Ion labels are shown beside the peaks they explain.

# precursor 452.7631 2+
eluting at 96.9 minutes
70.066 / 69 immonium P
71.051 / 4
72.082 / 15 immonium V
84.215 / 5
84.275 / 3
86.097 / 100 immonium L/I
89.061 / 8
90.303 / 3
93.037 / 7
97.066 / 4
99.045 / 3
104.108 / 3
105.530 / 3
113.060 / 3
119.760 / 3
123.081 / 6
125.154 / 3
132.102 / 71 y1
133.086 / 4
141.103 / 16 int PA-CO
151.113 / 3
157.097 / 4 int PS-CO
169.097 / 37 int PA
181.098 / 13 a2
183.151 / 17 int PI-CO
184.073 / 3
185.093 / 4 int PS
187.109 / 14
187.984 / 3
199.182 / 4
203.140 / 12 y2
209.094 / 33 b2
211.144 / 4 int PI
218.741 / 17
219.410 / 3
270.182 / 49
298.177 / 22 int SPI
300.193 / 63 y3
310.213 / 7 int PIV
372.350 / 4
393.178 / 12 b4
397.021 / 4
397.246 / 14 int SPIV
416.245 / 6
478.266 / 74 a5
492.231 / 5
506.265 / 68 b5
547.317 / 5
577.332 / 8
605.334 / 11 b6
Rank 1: [-17.0265]-QPSPIVPAL (near certain, 98%)
Elemental formula: C43H69N9O12
Theoretical neutral mass: 903.5066 Da
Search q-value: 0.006
Protein match: Centrosome and spindle pole-associated protein 1 (CSPP1, Q1MSJ5)
Protein's organism: Homo sapiens
Precursor neutral mass: 903.512 Da
Order not shown by the fragments: Q1-P2, S3-P4

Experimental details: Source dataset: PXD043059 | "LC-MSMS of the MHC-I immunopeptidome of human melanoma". organism=Homo sapiens. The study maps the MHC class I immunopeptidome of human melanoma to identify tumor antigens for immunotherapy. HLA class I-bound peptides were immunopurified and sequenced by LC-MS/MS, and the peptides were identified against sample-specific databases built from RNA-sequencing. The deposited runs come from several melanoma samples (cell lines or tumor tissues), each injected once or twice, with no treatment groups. The sample: extract: MHC class I immunoprecipitated peptides. Enzyme field: none; sample not digested. MS used: orbitrap.